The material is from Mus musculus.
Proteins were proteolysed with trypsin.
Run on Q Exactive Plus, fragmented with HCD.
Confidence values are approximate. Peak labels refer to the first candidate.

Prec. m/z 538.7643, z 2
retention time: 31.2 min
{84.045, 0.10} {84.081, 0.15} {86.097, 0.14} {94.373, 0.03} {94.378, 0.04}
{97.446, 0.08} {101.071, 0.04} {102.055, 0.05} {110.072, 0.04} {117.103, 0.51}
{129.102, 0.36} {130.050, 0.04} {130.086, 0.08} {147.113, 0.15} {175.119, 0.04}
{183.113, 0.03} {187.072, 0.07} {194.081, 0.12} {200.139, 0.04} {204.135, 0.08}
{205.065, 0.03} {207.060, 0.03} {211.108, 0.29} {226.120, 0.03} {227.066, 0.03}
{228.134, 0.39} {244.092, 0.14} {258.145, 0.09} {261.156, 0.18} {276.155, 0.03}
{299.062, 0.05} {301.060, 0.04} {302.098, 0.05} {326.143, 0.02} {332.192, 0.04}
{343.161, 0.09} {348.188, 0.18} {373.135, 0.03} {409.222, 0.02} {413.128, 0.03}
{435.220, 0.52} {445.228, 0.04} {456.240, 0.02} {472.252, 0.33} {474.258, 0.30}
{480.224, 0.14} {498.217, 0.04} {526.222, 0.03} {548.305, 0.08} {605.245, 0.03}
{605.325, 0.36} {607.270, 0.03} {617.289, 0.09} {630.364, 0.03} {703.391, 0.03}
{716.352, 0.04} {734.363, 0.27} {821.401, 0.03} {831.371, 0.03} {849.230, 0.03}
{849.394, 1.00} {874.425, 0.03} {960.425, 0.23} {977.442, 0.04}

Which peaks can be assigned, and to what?
- 147.113: y1 +K
- 204.135: y2 +G
- 261.156: y3 +G
- 348.188: y4 +S
- 435.220: y5 +S
- 548.305: y6 +I
- 605.325: y7 +G
- 734.363: y8 +E
- 849.394: y9 +D
- 228.134: b2 +VQ
- 343.161: b3 +D
- 129.102: y1-H2O
- 130.086: y1-NH3
- 716.352: y8-H2O
- 960.425: y10-NH3
- 480.224: y10-H2O^2
- 211.108: b2-NH3
- 200.139: a2
- 187.072: int(EG)
- 244.092: int(QD)
- 258.145: int(GIS)
- 302.098: int(DEG)
- 373.135: int(QDE)
- 84.045: E-H2O immonium
- 84.081: K-NH3 immonium
- 86.097: L/I immonium
- 101.071: Q immonium
- 102.055: E immonium

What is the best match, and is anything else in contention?
VQDEGISSGGK (99%)

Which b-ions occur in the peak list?
b2 and b3.

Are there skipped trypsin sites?
None present.

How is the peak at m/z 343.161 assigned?
m/z 343.161 is identified as b3, representing the first 3 residues (VQD), charge 1+.

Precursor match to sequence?
Compared with the calculated m/z (538.7646), the error amounts to -0.5 ppm.